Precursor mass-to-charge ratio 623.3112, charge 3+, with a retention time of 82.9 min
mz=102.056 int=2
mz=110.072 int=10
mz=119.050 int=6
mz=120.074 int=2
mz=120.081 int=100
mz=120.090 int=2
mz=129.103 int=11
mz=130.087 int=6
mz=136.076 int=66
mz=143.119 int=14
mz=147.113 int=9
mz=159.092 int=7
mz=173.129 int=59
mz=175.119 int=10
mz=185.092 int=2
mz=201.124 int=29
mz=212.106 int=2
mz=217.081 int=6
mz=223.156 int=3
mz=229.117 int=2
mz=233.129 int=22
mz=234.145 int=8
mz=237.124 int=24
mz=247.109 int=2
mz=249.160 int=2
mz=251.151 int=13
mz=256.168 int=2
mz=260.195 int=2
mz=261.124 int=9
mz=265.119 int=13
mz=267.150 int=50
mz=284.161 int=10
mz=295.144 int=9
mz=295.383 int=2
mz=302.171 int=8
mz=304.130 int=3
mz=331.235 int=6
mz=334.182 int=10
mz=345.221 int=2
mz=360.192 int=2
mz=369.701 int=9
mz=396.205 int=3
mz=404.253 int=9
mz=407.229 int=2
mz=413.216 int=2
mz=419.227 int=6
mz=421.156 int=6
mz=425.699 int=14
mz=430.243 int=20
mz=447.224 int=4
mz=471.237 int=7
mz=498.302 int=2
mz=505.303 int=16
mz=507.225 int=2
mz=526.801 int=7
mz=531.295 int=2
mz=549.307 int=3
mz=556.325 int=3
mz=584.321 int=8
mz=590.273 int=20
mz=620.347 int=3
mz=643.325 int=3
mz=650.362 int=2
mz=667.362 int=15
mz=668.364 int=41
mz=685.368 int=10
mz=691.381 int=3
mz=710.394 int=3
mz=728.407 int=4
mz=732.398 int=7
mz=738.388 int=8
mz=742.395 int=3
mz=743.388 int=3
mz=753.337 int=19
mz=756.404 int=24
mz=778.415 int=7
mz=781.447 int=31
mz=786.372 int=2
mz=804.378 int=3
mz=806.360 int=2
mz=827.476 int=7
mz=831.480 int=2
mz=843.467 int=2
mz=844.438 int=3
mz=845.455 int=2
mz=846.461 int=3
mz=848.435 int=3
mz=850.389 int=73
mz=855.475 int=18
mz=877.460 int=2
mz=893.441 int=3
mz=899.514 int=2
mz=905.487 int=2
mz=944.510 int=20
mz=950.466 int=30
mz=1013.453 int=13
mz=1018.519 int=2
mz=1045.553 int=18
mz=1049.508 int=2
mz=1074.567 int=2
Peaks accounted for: 175.119 (y1) | 430.243 (y4) | 590.273 (y5) | 753.337 (y6) | 850.389 (y7) | 425.699 (y7 2+) | 1013.453 (y8) | 507.225 (y8 2+) | 251.151 (b2) | 471.237 (b4) | 584.321 (b5) | 685.368 (b6) | 756.404 (b7) | 855.475 (b8) | 413.216 (y4-NH3) | 396.205 (b3-H2O) | 667.362 (b6-H2O) | 334.182 (b6-H2O 2+) | 738.388 (b7-H2O) | 369.701 (b7-H2O 2+) | 223.156 (a2) | 556.325 (a5) | 728.407 (a7) | 827.476 (a8) | 360.192 (int. VYP) | 421.156 (int. PYC(cam)) | 110.072 (imm. H) | 136.076 (imm. Y)
Top candidate: HLYGITAVYPYC(cam)PTGR
Reliability: firm, 99%
Competing matches: none found
Modified residues: carbamidomethylation on C12
Theoretical neutral mass: 1866.9087 Da
Mass error: +1.6 ppm

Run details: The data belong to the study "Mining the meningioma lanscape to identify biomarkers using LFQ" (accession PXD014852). Derived from Homo sapiens. Sample details: material: brain tumor tissue; clinical group: meningioma. The protease here was trypsin. Peptides were fragmented with HCD and the spectra were recorded on Q Exactive.